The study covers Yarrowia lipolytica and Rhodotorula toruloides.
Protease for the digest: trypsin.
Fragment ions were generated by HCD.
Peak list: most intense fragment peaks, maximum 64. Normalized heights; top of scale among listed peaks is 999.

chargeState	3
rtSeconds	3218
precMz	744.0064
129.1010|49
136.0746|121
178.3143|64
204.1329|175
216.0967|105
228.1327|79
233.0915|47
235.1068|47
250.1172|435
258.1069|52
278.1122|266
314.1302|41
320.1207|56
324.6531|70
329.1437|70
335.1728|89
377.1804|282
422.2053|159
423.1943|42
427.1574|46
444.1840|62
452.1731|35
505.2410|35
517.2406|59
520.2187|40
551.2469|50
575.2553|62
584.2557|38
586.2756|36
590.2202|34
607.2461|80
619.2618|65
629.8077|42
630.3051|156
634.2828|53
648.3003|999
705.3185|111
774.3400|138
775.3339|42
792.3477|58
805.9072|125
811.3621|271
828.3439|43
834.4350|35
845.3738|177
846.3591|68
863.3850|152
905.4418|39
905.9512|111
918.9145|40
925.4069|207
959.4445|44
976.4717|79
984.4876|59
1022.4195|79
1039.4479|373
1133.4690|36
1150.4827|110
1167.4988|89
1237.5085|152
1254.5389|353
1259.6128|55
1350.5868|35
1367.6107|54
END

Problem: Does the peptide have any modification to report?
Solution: No, nothing to report.

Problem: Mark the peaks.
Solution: {"y2": 204.1329, "y3": 335.1728, "y4": 422.2053, "y5": 551.2469, "y6": 648.3003, "y6^2": 324.6531, "y7": 811.3621, "y8": 925.4069, "y9": 1039.4479, "y10": 1167.4988, "y10^2": 584.2557, "y11": 1254.5389, "y12": 1367.6107, "b2": 278.1122, "b3": 377.1804, "b4": 505.2410, "b5": 634.2828, "b6": 705.3185, "b7": 792.3477, "b8": 863.3850, "b9": 976.4717, "y1-H2O": 129.1010, "y9-NH3": 1022.4195, "y10-NH3": 1150.4827, "y10-H2O^2": 575.2553, "y11-NH3": 1237.5085, "y11-NH3^2": 619.2618, "y12-NH3": 1350.5868, "b7-H2O": 774.3400, "b8-H2O": 845.3738, "b8-NH3": 846.3591, "b9-NH3": 959.4445, "a2": 250.1172, "SQ internal": 216.0967, "VQ internal": 228.1327, "QE internal": 258.1069, "QEA internal": 329.1437, "SQNN internal": 444.1840, "immonium Y": 136.0746}

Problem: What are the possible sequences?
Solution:
#1 NYVQEASAISQNNYPESMGK, probability 99%

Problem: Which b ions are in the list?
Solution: b2, b3, b4, b5, b6, b7, b8 and b9.

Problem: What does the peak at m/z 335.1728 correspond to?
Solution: Peak at m/z 335.1728, assigned y3: the last 3 residues (MGK), charge 1+.